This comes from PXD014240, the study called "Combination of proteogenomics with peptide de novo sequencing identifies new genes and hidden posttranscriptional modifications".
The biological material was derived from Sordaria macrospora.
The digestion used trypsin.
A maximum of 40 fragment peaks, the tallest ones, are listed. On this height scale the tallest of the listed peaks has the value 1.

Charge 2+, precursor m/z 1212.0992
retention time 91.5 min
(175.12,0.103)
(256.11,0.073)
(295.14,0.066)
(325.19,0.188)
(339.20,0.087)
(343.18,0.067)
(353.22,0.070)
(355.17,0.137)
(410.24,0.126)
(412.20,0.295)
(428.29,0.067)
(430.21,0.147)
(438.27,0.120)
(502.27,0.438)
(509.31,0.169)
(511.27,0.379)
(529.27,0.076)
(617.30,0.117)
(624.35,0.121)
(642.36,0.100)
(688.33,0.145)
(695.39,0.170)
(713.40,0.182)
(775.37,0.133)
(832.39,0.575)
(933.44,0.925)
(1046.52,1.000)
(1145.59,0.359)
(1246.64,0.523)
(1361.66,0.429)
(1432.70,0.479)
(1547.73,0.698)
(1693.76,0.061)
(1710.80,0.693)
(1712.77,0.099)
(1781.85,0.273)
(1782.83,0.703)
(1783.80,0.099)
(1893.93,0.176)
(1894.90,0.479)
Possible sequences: {"GVWSVLAYDADTVITGSADNNVR": "99%"}
Elemental formula: C105H163N29O37; Monoisotopic mass: 2422.1765 Da; Backbone bonds with an ion: 18 of 22; Protein match: Uncharacterized protein (SMACR_01567, A0A8S9A1I9); Taxon: Sordaria macrospora; Precursor neutral mass: 2422.184 Da; Order not fixed by the main ion series: G1-W3, N20-V22
Fragment matches: 175.12 [y1 +R] | 502.27 [y4 +NNV] | 617.30 [y5 +D] | 688.33 [y6 +A] | 775.37 [y7 +S] | 832.39 [y8 +G] | 933.44 [y9 +T] | 1046.52 [y10 +I] | 1145.59 [y11 +V] | 1246.64 [y12 +T] | 1361.66 [y13 +D] | 1432.70 [y14 +A] | 1547.73 [y15 +D] | 1710.80 [y16 +Y] | 1894.90 [y18 +LA] | 343.18 [b3 +GVW] | 430.21 [b4 +S] | 529.27 [b5 +V] | 642.36 [b6 +L] | 713.40 [b7 +A] | 1693.76 [y16-NH3] | 412.20 [b4-H2O] | 511.27 [b5-H2O] | 624.35 [b6-H2O] | 695.39 [b7-H2O]